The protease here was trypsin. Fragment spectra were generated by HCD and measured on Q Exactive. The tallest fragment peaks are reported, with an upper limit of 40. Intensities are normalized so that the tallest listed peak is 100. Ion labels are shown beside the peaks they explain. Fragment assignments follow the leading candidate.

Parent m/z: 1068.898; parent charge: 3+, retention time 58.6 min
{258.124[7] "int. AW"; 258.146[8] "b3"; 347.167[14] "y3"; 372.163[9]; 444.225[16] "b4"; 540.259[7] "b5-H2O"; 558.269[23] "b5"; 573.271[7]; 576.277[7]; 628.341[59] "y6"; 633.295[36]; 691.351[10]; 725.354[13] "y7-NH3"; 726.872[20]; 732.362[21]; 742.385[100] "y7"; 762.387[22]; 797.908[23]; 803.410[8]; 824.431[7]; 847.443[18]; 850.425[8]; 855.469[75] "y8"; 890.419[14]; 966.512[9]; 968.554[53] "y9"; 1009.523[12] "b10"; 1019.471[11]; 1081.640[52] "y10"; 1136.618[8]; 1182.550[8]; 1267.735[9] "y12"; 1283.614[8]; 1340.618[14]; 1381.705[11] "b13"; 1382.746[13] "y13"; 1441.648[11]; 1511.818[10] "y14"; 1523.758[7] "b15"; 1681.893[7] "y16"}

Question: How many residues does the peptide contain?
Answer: It contains 31 residues.

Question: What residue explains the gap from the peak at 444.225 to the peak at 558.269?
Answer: Here the gap is 114.044, a match for asparagine (N) with its residue mass of 114.043.

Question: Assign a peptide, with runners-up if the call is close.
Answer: SVAWNPSPAVC[Carbamidomethyl]LVAAAVEDSVLLLNPALGDR [99%]

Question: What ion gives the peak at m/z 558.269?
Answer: That peak, m/z 558.269, is b5: the first 5 residues (SVAWN), charge 1+.